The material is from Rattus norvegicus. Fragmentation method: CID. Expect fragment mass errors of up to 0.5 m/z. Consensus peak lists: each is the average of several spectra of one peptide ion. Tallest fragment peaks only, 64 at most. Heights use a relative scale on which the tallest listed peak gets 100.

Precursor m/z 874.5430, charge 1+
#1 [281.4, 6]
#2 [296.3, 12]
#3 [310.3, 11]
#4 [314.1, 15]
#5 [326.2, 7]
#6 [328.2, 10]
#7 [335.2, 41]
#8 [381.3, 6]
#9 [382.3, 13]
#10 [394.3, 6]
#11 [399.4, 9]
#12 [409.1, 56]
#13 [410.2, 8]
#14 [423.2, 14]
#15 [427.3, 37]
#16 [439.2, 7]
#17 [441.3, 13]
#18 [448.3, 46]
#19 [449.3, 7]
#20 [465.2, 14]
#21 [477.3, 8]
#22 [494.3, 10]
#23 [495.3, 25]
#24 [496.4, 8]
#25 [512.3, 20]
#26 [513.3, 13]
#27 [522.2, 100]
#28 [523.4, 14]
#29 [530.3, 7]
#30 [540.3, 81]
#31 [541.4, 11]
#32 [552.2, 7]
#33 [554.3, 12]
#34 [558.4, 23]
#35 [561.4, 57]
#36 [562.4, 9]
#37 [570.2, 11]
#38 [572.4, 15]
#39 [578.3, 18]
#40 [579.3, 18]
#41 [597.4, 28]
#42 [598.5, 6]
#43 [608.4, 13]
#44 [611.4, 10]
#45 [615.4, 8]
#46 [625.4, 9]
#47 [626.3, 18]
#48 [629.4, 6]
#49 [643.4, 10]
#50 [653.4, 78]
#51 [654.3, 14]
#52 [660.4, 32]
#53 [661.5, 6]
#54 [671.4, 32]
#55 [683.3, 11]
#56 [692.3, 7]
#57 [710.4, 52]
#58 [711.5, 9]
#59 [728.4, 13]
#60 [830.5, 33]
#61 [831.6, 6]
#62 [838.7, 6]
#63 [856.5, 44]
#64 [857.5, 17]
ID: TLVLLMGK [0.99]
Modifications: none
Theoretical neutral mass: 873.5358 Da
Intensity explained: 45%
Bond coverage: 6 of 7
Protein match: Profilin-1 (Pfn1, P62963)
Protein positions: 109-116
Species: Rattus norvegicus
Fragment matches: y3 335.2; b4 427.3; y4 448.3; y4 13C 449.3; b5 540.3; b5 13C 541.4; y5 561.4; y5 13C 562.4; a6 or y6-17 643.4; b6-18 653.4; b6-18 13C 654.3; y6 660.4; y6 13C 661.5; b6 671.4; b7-18 710.4; b7-18 13C 711.5; b7 728.4; parent-18 856.5